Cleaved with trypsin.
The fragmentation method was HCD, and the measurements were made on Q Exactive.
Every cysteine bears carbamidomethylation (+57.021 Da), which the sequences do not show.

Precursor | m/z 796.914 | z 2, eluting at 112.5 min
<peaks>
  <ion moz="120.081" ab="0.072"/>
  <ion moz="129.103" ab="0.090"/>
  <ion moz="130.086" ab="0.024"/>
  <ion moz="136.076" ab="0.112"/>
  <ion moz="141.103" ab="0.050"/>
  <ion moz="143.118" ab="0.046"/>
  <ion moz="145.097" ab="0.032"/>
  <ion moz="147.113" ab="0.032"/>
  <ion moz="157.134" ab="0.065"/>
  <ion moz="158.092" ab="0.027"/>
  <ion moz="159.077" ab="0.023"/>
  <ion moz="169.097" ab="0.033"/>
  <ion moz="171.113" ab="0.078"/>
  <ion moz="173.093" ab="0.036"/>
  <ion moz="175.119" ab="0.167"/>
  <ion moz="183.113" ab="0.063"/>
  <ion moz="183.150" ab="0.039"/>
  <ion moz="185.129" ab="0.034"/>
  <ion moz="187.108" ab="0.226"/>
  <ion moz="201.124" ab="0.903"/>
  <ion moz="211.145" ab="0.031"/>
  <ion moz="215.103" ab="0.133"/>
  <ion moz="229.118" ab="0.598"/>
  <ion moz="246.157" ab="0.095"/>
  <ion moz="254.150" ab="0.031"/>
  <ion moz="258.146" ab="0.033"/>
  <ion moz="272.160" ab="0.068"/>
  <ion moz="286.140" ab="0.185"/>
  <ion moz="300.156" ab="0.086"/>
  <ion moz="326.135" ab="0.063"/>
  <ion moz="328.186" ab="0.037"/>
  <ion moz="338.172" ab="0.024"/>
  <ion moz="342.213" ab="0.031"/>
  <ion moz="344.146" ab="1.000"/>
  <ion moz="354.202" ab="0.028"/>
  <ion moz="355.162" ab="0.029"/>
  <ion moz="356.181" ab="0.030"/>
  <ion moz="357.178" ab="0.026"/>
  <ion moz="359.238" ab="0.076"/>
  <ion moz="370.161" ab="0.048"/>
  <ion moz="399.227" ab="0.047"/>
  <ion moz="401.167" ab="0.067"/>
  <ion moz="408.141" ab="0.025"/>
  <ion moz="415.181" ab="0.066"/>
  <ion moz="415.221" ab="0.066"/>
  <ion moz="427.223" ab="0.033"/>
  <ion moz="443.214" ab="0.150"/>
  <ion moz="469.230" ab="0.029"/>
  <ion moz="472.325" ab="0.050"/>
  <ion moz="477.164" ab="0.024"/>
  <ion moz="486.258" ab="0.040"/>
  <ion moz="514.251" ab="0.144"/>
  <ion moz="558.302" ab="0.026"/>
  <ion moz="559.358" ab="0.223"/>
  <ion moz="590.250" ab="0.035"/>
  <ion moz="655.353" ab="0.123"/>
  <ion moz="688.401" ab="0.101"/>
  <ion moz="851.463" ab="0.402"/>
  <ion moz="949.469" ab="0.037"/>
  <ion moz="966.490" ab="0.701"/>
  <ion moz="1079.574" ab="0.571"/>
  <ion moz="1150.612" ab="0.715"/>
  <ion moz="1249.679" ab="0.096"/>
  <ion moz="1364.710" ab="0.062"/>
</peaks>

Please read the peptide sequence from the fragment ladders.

Precursor: m/z 796.914; charge: 2+; neutral mass: 1591.813 Da.

y fragments, read from the C-terminus, starting with one water and one proton (19.018):
y1 175.119: +156.101 = R
y2 246.157: +71.038 = A
y3 359.238: +113.081 = L/I
y4 472.325: +113.087 = L/I
y5 559.358: +87.033 = S
y6 688.401: +129.043 = E
y7 851.463: +163.062 = Y
y8 966.490: +115.027 = D
y9 1079.574: +113.084 = L/I
y10 1150.612: +71.038 = A
y11 1249.679: +99.067 = V
y12 1364.710: +115.031 = D
Last y ion to MH+: 228.11 = maybe D + L/I, or E + V, or M + P; order not shown

b ladder (N-terminus first), start = proton (1.007):
b2 229.118: +228.111 = maybe D + L/I, or E + V, or M + P; order not shown
b3 344.146: +115.028 = D
b4 443.214: +99.068 = V
b5 514.251: +71.037 = A

The steps fix {228.111}DVALDYESLLAR, where a mass stands for residues that they leave open. Leu and Ile weigh the same, so both are written L.

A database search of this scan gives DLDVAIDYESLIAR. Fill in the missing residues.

228.111: DL, 228.111 by calculation
The whole peptide comes to 1591.809 Da, against 1591.813 measured.

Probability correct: 99%
Annotated peaks:
  136.076 immonium Y
  143.118 VA-CO internal
  157.134 AI-CO internal
  158.092 y(1)-NH3
  171.113 VA internal
  175.119 y(1)
  185.129 AI internal
  187.108 DV-CO internal
  201.124 a(2)
  215.103 DV internal
  229.118 b(2)
  246.157 y(2)
  286.140 DVA internal
  300.156 AID internal
  326.135 b(3)-H2O
  328.186 LDV internal
  342.213 y(3)-NH3
  344.146 b(3)
  359.238 y(3)
  399.227 LDVA internal
  408.141 DYE internal
  415.221 a(4)
  443.214 b(4)
  472.325 y(4)
  486.258 a(5)
  514.251 b(5)
  559.358 y(5)
  688.401 y(6)
  851.463 y(7)
  949.469 y(8)-NH3
  966.490 y(8)
  1079.574 y(9)
  1150.612 y(10)
  1249.679 y(11)
  1364.710 y(12)